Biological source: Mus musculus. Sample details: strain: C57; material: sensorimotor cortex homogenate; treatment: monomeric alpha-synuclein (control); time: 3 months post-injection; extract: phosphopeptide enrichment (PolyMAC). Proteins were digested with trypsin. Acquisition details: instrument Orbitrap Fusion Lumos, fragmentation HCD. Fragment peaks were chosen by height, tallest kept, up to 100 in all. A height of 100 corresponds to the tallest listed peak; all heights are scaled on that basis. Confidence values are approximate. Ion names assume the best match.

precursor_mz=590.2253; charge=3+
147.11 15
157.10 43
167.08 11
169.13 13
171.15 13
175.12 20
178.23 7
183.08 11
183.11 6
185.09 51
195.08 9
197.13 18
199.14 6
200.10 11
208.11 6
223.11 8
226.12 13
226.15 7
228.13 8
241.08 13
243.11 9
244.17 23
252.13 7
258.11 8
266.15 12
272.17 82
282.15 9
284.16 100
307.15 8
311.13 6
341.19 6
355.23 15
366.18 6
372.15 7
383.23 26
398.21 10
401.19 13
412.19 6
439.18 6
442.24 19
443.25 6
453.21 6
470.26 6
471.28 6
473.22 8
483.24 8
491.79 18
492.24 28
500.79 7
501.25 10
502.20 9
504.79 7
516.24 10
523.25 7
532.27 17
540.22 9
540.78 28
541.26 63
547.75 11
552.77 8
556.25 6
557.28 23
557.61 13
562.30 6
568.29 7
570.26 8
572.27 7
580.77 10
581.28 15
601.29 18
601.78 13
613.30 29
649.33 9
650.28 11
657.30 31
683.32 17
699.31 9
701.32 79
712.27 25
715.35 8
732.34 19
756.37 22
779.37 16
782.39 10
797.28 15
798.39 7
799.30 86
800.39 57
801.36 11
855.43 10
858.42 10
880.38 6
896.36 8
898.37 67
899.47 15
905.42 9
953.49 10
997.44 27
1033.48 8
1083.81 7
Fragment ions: 175.12: y1 +R; 516.24: y4 +PED; 613.30: y5 +P; 307.15: y5(2+); 439.18: y7(2+) +PS[Phospho]; 243.11: b3 +GGQ; 372.15: b4 +E; 779.37: y7-98; 502.20: y9-98(2+); 650.28: y13-98(2+)
Sequences that fit: {"GGQEPAGAGS[Phospho]PS[Phospho]PPEDR": 0.90}
Mods: phosphorylation on S10 and phosphorylation on S12
Calculated mass: 1767.6502 Da
Mass error: +2.2 ppm
Matched intensity: 7%
Backbone bonds with an ion: 6 of 16
Protein's organism: Mus musculus
Order not fixed by the main ion series: G1-Q3, P5-S10, P11-S12, P14-D16